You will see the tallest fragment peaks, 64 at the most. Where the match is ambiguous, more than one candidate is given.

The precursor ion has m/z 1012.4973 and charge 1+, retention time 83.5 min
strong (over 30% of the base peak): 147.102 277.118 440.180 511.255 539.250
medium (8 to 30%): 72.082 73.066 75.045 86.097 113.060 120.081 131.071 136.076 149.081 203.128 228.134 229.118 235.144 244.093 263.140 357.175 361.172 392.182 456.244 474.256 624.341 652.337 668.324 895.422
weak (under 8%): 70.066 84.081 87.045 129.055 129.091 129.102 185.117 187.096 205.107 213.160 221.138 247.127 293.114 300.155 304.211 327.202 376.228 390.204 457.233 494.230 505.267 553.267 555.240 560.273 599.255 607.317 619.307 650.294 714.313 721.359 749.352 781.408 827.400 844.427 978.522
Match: FEYVINEV
Reliability: 99%
Theoretical neutral mass: 1011.4913 Da
Mass error: -1.3 ppm
Intensity explained: 51%
Backbone bonds with an ion: 6 of 7
Protein: DDB1- and CUL4-associated factor 15 (DCAF15, Q66K64)
Organism: Homo sapiens
Residues whose order the peaks leave open: F1-E2
Ions assigned: 72.082 imm(V) | 86.097 imm(L/I) | 120.081 imm(F) | 136.076 imm(Y) | 229.118 y2-H2O+ | 247.127 y2+ | 277.118 b2+ | 327.202 internal VIN | 357.175 internal INE | 361.172 y3+ | 392.182 internal EYV | 440.180 b3+ | 456.244 y4-H2O+ | 457.233 y4-NH3+ | 474.256 y4+ | 505.267 internal EYVI | 511.255 a4+ | 539.250 b4+ | 624.341 a5+ | 652.337 b5+ | 749.352 b6-NH3+ | 895.422 b7+

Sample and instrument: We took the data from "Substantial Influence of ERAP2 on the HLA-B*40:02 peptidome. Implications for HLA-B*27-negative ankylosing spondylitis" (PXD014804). This one is from Homo sapiens. The peptides were analyzed without enzymatic digestion. Fragment spectra were generated by HCD and measured on Q Exactive.